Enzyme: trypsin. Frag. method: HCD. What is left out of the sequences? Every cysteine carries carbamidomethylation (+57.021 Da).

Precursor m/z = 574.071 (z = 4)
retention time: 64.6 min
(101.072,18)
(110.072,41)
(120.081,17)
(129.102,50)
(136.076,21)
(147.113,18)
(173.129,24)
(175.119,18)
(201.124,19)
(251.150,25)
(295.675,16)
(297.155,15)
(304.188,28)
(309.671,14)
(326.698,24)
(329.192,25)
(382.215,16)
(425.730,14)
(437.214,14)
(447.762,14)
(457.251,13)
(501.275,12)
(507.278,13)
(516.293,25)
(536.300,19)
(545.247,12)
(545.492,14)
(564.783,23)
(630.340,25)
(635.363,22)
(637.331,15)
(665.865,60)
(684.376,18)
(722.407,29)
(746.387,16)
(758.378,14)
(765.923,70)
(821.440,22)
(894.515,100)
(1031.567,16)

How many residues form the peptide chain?
The peptide is 21 residues long.

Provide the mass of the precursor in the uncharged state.
Applying (m/z − 1.00728) × 4 yields 2292.255 Da.

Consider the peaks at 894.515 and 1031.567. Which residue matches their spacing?
Peak-to-peak difference 137.052; matches histidine (H), residue mass 137.059.

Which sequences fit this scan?
  KHGVNVQSIADIHPIQVQPGR 99%

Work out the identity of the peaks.
101.07 immonium Q, 110.07 immonium H, 173.13 int SI-CO, 175.12 y1, 201.12 int SI, 251.15 int IH, 309.67 b6-NH3(2+), 329.19 y3, 382.22 b7(2+), 425.73 b8(2+), 437.21 int ADIH, 447.76 y8(2+), 457.25 y4, 516.29 y9(2+), 536.30 b5, 630.34 y11(2+), 635.36 b6, 665.87 y12(2+), 684.38 y6, 722.41 y13(2+), 746.39 b7-NH3, 765.92 y14(2+), 821.44 y15-NH3(2+), 894.52 y8, 1031.57 y9

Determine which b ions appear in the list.
b5, b6, b7 and b8.

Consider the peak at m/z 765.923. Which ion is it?
You are looking at y14(2+) at m/z 765.923, which corresponds to the last 14 residues (SIADIHPIQVQPGR), charge 2+.

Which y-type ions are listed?
y1, y3, y4, y6, y8, y9, y11, y12, y13 and y14.